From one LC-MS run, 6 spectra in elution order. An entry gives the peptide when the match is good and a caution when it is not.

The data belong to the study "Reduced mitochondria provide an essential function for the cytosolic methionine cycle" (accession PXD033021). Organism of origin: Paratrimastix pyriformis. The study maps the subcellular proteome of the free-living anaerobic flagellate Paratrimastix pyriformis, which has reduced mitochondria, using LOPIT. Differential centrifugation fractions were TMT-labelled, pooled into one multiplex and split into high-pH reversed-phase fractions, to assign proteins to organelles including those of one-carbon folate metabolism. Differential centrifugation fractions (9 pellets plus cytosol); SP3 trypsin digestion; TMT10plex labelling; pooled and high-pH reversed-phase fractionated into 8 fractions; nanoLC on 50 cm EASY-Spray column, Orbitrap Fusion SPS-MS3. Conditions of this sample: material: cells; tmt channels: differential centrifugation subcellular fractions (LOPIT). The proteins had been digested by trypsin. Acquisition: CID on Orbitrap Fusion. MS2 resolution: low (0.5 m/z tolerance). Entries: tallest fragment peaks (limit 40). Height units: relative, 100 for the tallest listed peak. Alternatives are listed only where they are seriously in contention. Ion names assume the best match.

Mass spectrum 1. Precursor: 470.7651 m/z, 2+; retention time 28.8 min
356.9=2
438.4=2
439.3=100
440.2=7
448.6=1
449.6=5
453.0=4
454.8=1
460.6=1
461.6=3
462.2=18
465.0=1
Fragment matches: -
Best candidate: unassigned

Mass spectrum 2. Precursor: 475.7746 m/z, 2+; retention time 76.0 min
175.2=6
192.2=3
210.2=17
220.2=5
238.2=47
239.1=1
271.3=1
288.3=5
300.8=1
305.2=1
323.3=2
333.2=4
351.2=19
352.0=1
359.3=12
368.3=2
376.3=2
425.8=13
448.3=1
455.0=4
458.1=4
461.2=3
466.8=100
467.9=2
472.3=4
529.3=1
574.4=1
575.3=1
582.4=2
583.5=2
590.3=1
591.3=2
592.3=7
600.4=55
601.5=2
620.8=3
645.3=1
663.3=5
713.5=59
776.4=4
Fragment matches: -
Best candidate: unidentified

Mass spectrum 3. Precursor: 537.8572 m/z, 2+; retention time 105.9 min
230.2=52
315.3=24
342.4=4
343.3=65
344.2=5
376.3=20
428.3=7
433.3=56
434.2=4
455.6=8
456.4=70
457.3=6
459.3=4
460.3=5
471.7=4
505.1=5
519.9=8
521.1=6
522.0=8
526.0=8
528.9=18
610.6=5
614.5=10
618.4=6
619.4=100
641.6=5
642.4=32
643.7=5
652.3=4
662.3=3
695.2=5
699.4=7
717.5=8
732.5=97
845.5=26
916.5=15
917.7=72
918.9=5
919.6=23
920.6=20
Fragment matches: -
Best candidate: unknown

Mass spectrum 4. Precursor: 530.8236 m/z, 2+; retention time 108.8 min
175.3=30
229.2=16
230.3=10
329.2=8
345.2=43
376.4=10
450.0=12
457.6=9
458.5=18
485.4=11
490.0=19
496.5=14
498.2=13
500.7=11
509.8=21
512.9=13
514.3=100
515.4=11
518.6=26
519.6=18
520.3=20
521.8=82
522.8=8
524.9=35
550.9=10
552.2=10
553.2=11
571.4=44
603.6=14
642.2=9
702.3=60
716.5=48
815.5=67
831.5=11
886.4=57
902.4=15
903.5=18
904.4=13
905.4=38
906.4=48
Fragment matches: y1 175.3, y5 603.6, y6 716.5, b1 345.2, b2 458.5, b3 571.4, b4 702.3, b5 815.5, b6 886.4, y2-NH3 229.2, prec-H2O++ 521.8
Best candidate: (+229.16)-DLLMLAR (prob. 95%)
PTMs: a TMT 6/10/11-plex tag on the N-terminus | Mass error: +1.2 ppm | Cleavages seen: 6 of 6 | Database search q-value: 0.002 | Protein's organism: Paratrimastix pyriformis

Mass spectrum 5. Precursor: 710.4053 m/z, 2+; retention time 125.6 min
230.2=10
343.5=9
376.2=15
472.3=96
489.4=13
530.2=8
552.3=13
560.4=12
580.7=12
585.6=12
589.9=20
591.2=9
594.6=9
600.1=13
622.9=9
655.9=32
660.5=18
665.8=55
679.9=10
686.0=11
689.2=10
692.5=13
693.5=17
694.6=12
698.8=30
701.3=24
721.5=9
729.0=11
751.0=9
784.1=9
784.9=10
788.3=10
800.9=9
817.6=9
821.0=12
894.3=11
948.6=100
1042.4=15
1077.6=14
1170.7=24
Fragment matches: y8 948.6, y9 1077.6, b1 343.5, b3 585.6, y4 or b2 472.3, prec-H2O++ 701.3
Best candidate: (+229.16)-IELTFDPSLR (prob. 40%) / something else (prob. 60%)

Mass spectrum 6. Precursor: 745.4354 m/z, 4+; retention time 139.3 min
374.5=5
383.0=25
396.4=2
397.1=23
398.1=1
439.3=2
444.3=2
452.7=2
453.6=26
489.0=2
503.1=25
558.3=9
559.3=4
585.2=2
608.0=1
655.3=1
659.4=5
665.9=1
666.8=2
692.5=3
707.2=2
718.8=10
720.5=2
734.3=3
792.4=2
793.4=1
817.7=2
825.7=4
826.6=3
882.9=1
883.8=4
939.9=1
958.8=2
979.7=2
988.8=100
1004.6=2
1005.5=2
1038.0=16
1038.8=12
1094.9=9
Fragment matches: y13++ 718.8, y15++ 825.7, y18+++ 659.4, y19++ 1038.0, y24+++ 883.8, b3 558.3, b5++ 397.1, b6++ 453.6, b7++ 503.1, b3 M+1 559.3
Best candidate: (+229.16)-TLNPHIVPLDTIPAVISGTVRPWPR (prob. 98%)
PTMs: a TMT 6/10/11-plex tag on the N-terminus | Mass error: +1.9 ppm | Cleavages seen: 7 of 24 | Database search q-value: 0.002 | Protein's organism: Paratrimastix pyriformis